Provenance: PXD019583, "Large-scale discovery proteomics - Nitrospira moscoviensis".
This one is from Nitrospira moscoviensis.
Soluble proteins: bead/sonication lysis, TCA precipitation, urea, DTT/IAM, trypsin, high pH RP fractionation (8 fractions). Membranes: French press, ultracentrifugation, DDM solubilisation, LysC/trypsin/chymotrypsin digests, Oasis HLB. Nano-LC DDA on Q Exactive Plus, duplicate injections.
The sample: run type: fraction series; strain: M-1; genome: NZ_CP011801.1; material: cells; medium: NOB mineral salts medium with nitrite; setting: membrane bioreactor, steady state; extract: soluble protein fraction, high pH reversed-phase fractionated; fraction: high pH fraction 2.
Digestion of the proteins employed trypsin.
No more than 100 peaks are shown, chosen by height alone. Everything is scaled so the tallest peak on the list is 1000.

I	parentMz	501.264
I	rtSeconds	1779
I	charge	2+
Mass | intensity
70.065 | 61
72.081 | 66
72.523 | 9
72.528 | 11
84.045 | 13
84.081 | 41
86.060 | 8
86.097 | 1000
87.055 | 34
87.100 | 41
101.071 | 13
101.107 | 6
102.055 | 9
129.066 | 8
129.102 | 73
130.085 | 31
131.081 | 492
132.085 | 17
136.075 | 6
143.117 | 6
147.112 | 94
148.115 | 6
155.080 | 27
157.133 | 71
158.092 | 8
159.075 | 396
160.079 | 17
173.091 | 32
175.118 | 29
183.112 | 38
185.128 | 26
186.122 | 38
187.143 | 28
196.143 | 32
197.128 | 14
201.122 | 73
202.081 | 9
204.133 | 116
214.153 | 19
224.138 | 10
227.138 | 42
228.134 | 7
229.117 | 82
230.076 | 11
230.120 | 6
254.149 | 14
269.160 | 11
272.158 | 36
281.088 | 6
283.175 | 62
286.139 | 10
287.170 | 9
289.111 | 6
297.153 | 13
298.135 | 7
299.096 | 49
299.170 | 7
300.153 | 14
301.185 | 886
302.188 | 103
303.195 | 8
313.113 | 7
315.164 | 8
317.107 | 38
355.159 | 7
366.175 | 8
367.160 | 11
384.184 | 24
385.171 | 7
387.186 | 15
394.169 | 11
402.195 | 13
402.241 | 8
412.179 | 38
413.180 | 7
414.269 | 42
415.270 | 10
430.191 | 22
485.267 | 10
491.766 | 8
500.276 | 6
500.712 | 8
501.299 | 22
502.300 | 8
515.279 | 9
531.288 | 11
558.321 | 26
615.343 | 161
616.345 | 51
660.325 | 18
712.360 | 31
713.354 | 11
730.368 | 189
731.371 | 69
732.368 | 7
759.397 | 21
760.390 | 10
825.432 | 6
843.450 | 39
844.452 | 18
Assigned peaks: y1 at 147.112 | y2 at 204.133 | y3 at 301.185 | y4 at 414.269 | y6 at 558.321 | y7 at 615.343 | y8 at 730.368 | y9 at 843.450 | b2 at 159.075 | b3 at 272.158 | b4 at 387.186 | y1-H2O at 129.102 | y1-NH3 at 130.085 | y2-H2O at 186.122 | y3-H2O at 283.175 | y7-H2O^2 at 299.170 | y8-H2O at 712.360 | b3-H2O at 254.149 | a2 at 131.081 | int PG at 155.080 | int AL-CO at 157.133 | int SL-H2O at 183.112 | int AL at 185.128 | int SL at 201.122 | int GGS at 202.081 | int LD at 229.117 | int DGG at 230.076 | int LDG at 286.139 | int ALD at 300.153 | int GGSL at 315.164 | int DGGS at 317.107 | immonium P at 70.065 | immonium K-NH3 at 84.081 | immonium L/I at 86.097 | immonium K at 101.107 | immonium L/I iso1 at 87.100 | a2 iso1 at 132.085 | y1 iso1 at 148.115 | b2 iso1 at 160.079 | int LD iso1 at 230.120 | y3 iso1 at 302.188 | y3 iso2 at 303.195 | y4 iso1 at 415.270 | y7 iso1 at 616.345 | y8 iso1 at 731.371 | y8 iso2 at 732.368 | y9 iso1 at 844.452
Match: SALDGGSLPGK (prob. 99%)
Share of listed intensity explained: 85%; Organism: Nitrospira moscoviensis; Precursor neutral mass: 1000.513 Da
Likely also present: QIVEELNR/2 at m/z 500.77, with y1 at 175.118 | y3 at 402.241 | y4 at 531.288 | y5 at 660.325 | y6 at 759.397